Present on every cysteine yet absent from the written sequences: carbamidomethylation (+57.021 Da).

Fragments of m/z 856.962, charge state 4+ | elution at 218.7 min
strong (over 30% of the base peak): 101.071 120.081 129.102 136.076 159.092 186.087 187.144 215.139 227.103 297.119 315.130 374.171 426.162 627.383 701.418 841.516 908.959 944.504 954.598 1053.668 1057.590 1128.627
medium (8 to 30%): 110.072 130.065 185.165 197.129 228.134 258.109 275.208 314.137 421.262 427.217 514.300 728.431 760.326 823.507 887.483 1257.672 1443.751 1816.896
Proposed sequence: KGKAEITLLVQGQELPEFWEALGGEPSEIKK - 99%
Chemical formula: C156H250N38O48; Theoretical neutral mass: 3423.8290 Da; Intensity explained: 90%; Cleavages seen: 15 of 30; Protein match: Protein flightless-1 homolog (FLII, Q13045); Protein positions: 685-715; Species: Homo sapiens
Ion assignments:
* 275.208 = y2
* 701.418 = y6
* 887.483 = y8
* 944.504 = y9
* 1057.590 = y10
* 1128.627 = y11
* 1257.672 = y12
* 1443.751 = y13
* 908.959 = y16++
* 514.300 = b5
* 627.383 = b6
* 728.431 = b7
* 841.516 = b8
* 421.262 = b8++
* 954.598 = b9
* 1053.668 = b10
* 129.102 = y1-H2O
* 823.507 = b8-H2O
* 186.087 = internal QG
* 187.144 = internal IT-CO
* 197.129 = internal IT-H2O
* 215.139 = internal IT
* 227.103 = internal PE
* 228.134 = internal VQ
* 258.109 = internal QE
* 297.119 = internal GQE-H2O
* 314.137 = internal EPS
* 315.130 = internal GQE
* 374.171 = internal PEF
* 427.217 = internal PSEI
* 760.326 = internal PEFWEA
* 101.071 = immonium Q
* 120.081 = immonium F
* 159.092 = immonium W

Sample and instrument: The sample was taken from Homo sapiens. Recorded for this sample: material: peripheral blood mononuclear cells; treatment: untreated control; extract: cytoplasmic proteins; method: LC-MS/MS, Q Exactive. The digest was prepared with trypsin. Ion dissociation was performed by HCD.